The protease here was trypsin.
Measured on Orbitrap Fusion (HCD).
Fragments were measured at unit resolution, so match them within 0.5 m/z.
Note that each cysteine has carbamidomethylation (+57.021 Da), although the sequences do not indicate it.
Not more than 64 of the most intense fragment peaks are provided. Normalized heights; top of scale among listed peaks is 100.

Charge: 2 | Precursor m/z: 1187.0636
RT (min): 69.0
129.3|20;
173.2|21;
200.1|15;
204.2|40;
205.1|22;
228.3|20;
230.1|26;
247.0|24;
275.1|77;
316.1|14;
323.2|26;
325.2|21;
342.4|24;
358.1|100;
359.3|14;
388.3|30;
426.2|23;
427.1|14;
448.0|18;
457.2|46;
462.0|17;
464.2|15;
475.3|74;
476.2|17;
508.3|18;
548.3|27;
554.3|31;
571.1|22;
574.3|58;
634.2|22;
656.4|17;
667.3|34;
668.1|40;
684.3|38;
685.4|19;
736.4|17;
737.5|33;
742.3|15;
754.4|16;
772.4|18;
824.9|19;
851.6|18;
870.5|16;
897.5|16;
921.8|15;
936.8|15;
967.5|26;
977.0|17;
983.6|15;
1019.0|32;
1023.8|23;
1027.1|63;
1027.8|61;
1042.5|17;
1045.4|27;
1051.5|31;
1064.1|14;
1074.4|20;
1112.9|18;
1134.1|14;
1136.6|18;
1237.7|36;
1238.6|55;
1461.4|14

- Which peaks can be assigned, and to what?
  204.2: y2; 275.1: y3; 388.3: y4; 475.3: y5; 574.3: y6; 737.5: y7; 1237.7: y12; 230.1: b2; 358.1: b3; 457.2: b4; 684.3: b6; 1136.6: b10; 554.3: b5-NH3; 667.3: b6-NH3; 754.4: b7-NH3; 656.4: a6; 571.1: b5 or y11^2; 476.2: y5 iso1; 685.4: b6 iso1

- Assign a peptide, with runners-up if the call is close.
  DNQVNLSYSDPSSQTYVSIAGK
Certainty: confident, 99%

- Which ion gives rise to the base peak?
  The ion observed at m/z 358.1 is b3. It represents the first 3 residues (DNQ), charge 1+.